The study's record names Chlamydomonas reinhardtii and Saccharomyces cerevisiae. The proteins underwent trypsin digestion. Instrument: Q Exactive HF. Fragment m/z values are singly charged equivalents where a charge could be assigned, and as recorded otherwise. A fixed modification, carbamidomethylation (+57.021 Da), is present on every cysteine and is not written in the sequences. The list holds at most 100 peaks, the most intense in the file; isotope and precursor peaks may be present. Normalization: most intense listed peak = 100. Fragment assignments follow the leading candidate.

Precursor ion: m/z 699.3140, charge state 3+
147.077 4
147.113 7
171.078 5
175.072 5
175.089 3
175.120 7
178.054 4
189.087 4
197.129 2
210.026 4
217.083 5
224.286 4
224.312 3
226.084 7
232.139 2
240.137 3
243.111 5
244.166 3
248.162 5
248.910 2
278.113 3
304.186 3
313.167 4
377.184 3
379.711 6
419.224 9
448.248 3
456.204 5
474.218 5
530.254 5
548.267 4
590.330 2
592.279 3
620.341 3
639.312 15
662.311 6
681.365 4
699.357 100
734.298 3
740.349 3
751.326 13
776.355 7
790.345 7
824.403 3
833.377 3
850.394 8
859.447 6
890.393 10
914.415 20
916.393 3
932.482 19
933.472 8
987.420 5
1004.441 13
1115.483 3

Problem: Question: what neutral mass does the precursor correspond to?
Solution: 2094.920 Da; that is (m/z − 1.00728) times 3.

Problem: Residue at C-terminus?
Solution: K, lysine.

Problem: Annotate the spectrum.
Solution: 147.113 y1+; 189.087 a2+; 217.083 b2+; 243.111 internal-NQ; 248.162 y2+; 278.113 internal-NY; 377.184 internal-NYV; 419.224 y4+; 456.204 b4-H2O+; 474.218 b4+; 530.254 y5-H2O+; 548.267 y5+; 662.311 y6+; 734.298 b6-NH3+; 751.326 b6+; 776.355 y7+; 833.377 b7-NH3+; 850.394 b7+; 890.393 y8+; 987.420 y9-NH3+; 1004.441 y9+; 1115.483 y10-NH3+

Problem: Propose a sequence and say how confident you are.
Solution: TDEKNYVNQNNNNEGNTK (0.99)